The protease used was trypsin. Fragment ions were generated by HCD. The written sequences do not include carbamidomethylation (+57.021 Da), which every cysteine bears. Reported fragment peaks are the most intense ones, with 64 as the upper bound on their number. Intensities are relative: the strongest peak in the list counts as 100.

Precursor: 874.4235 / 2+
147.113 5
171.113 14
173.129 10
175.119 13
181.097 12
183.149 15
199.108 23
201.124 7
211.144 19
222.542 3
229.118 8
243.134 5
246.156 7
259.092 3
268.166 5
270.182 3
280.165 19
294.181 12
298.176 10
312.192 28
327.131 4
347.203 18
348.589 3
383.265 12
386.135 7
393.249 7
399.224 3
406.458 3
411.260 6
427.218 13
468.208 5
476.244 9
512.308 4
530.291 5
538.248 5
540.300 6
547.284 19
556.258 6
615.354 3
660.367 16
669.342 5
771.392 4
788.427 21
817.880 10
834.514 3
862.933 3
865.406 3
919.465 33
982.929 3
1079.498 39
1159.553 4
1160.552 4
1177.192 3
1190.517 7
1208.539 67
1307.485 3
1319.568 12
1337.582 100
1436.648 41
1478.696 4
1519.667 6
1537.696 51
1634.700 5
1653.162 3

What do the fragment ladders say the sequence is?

Precursor at m/z 874.4235 and 2+, hence neutral mass 1746.832 Da.

y ions: C-terminus first, starting mass water plus a proton (19.018):
y1 175.119: +156.101 = R
y2 246.156: +71.037 = A
y3 347.203: +101.047 = T
y4 476.244: +129.041 = E
y5 547.284: +71.040 = A
y6 660.367: +113.083 = L/I
y7 788.427: +128.060 = Q
y8 919.465: +131.038 = M
y9 1079.498: +160.033 = C(+57.02)
y10 1208.539: +129.041 = E
y11 1337.582: +129.043 = E
y12 1436.648: +99.066 = V
y13 1537.696: +101.048 = T
Delta (MH+ - last y): 210.14 = a mass that would fit L/I + P

The b ions, taken from the N-terminus, build up from a proton (1.007):
b2 211.144: +210.137 = a mass that would fit L/I + P
b3 312.192: +101.048 = T
b4 411.260: +99.068 = V
b5 540.300: +129.040 = E
b6 669.342: +129.042 = E

Reading, N- to C-terminus: [210.137]TVEECMQLAETAR (unresolved stretches are given as masses). Read L as L or I.

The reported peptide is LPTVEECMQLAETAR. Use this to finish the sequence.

210.137: LP, 210.137 by calculation
Whole peptide: calculated 1746.828 Da, measured 1746.832.

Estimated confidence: 99%
Peak assignments:
  171.113 int(PT-CO)
  173.129 int(TV-CO)
  175.119 y1
  181.097 int(PT-H2O)
  183.149 a2
  199.108 int(PT)
  201.124 int(TV)
  211.144 b2
  229.118 int(VE)
  246.156 y2
  259.092 int(EE)
  280.165 int(PTV-H2O)
  294.181 b3-H2O
  298.176 int(PTV)
  312.192 b3
  347.203 y3
  383.265 a4
  393.249 b4-H2O
  411.260 b4
  427.218 int(PTVE)
  476.244 y4
  512.308 a5
  540.300 b5
  547.284 y5
  556.258 int(PTVEE)
  660.367 y6
  669.342 b6
  771.392 y7-NH3
  788.427 y7
  817.880 y14^2+
  919.465 y8
  1079.498 y9
  1208.539 y10
  1319.568 y11-H2O
  1337.582 y11
  1436.648 y12
  1537.696 y13